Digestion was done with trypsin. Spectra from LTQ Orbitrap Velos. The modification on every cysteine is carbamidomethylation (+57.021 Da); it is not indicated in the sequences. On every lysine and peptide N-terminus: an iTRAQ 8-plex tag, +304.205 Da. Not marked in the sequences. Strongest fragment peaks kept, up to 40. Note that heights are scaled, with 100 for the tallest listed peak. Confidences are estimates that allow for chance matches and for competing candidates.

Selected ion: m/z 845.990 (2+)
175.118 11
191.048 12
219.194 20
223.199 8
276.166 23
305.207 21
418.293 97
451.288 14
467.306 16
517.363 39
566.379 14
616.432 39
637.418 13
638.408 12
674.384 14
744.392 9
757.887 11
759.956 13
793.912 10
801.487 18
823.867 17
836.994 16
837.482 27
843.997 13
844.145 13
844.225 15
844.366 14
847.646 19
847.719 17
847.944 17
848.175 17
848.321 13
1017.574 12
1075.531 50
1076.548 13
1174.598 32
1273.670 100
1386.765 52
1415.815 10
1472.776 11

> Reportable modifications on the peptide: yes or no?
No modification to report.

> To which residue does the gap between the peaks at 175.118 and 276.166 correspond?
Gap: 101.048 | Match: threonine (T) | Residue mass: 101.048

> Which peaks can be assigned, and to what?
175.118  y1 +R
276.166  y2 +T
674.384  y6
1075.531  y10
1174.598  y11 +V
1273.670  y12 +V
418.293  b1 +I
517.363  b2 +V
616.432  b3 +V
1017.574  b7
1415.815  b11

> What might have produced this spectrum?
IVVGNTEVGIETR, 0.99

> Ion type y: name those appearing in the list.
y1, y2, y6, y10, y11 and y12.

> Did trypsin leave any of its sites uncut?
No missed cleavages.